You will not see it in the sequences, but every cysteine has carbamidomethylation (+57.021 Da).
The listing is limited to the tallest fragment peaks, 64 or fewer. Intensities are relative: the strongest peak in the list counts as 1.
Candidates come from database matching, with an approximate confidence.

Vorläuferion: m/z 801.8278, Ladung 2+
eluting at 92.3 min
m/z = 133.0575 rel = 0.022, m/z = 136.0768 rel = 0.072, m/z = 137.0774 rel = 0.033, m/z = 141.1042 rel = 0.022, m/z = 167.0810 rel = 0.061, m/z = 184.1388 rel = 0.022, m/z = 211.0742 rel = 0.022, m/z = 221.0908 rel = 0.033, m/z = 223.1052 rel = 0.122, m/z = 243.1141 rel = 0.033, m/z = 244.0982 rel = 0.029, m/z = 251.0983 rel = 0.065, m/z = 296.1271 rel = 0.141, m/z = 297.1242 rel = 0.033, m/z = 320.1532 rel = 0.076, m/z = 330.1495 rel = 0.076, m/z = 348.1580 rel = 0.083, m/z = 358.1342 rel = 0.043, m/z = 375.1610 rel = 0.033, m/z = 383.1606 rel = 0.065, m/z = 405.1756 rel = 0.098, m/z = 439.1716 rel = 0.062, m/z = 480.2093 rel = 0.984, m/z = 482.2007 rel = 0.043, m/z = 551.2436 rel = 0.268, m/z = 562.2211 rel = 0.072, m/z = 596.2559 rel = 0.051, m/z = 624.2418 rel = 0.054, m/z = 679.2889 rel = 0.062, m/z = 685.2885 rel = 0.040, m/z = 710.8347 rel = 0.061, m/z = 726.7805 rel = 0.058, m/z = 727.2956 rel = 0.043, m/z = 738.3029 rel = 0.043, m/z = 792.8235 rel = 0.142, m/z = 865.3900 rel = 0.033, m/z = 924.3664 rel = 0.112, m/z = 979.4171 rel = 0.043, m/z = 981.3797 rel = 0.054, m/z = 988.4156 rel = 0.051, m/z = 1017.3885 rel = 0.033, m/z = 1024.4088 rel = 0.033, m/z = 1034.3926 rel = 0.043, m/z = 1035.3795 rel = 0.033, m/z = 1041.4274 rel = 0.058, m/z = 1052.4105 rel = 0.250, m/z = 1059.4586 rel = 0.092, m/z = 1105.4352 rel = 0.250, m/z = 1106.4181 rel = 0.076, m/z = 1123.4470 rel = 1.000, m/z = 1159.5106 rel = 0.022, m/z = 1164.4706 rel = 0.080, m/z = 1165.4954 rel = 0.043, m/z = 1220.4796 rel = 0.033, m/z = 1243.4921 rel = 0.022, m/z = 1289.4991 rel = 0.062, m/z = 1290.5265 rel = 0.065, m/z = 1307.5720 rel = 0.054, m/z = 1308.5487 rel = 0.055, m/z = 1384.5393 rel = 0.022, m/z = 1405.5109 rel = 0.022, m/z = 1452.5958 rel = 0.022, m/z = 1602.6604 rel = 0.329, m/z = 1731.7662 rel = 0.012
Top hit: M[Oxidation]YQGGAGGGEGAAPSYGG - very likely, 90%
Monoisotopic mass: 1601.6416 Da
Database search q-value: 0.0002
Precursor neutral mass: 1601.641 Da
Termini: one end was not made by the enzyme
Residues the ladder does not order: M1-Q3, G4-A6, G7-E10, Y16-G18
Explained peaks: 296.1271 (y3+); 383.1606 (y4+); 480.2093 (y5+); 551.2436 (y6+); 979.4171 (y12+); 1164.4706 (y15+); 439.1716 (b3+); 624.2418 (b6+); 924.3664 (b10+); 981.3797 (b11+); 1052.4105 (b12+); 1123.4470 (b13+); 1220.4796 (b14+); 988.4156 (b12-CH4SO+); 1034.3926 (b12-H2O+); 1035.3795 (b12-NH3+); 1105.4352 (b13-H2O+); 1106.4181 (b13-NH3+); 1289.4991 (b15-H2O+); 1290.5265 (b15-NH3+); 1452.5958 (b16-H2O+); 792.8235 (parent-H2O++); 1602.6604 (parent+); 221.0908 (YG internal); 348.1580 (PSY internal); 405.1756 (PSYG internal); 136.0768 (imm. Y)

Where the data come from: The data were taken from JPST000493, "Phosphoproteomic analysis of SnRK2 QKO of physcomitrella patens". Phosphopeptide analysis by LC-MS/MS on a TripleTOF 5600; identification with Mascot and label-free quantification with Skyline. The sample: organism: Physcomitrella patens. The proteins underwent trypsin digestion. Instrument = TripleTOF 5600.